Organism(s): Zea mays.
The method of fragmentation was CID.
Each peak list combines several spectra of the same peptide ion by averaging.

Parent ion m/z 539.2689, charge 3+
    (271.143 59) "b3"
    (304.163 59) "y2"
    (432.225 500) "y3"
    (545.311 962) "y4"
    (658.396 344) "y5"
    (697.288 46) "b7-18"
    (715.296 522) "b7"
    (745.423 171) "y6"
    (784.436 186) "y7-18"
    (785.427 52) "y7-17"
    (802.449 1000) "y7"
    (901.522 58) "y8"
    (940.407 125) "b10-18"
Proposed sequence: AAQADEEVGSLLQER
Confidence: 99%
Monoisotopic mass: 1614.7849 Da
Intensity explained: 100%
Bonds covered: 8 of 14
Order not fixed by the main ion series: A1-Q3, A4-E7, E14-R15